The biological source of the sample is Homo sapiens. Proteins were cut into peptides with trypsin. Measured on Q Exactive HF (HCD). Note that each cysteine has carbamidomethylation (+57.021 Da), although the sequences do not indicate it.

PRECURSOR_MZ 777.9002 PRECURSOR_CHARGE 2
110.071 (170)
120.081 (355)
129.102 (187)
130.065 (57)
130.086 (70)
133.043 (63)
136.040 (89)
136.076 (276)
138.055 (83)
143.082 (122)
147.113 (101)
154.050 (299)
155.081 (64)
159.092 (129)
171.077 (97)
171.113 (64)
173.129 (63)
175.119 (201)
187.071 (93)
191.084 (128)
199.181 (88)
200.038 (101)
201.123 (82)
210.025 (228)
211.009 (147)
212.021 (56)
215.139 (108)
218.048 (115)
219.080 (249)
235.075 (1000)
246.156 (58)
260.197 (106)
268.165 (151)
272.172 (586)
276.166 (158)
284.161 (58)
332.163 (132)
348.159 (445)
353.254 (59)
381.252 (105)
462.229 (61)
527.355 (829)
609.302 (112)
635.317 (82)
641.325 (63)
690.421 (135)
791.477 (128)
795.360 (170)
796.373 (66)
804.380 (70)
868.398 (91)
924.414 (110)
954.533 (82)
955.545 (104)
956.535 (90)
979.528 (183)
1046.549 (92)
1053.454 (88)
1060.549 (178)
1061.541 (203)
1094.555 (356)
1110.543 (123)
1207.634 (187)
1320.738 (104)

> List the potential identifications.
SM(+15.99)IIDGMTYPGIIK (secure, 99%)

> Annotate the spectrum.
y1-H2O+ (129.102) | y1-NH3+ (130.086) | Y immonium (136.076) | y1+ (147.113) | b2-CH4SO+ (171.077) | b2+ (235.075) | y2+ (260.197) | internal PGI (268.165) | b3-CH4SO+ (284.161) | b3+ (348.159) | internal PGII (381.252) | y5+ (527.355) | y6+ (690.421) | y9+ (979.528) | y10+ (1094.555) | y11+ (1207.634)

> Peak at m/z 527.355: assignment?
m/z 527.355 is identified as y5+, representing the last 5 residues (PGIIK), charge 1+.

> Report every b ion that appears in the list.
b2 and b3.

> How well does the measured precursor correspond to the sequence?
Theory gives m/z 777.8989; the error is then +1.6 ppm.

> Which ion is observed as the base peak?
m/z 235.075 is due to b2+, that is, the first 2 residues (SM), charge 1+.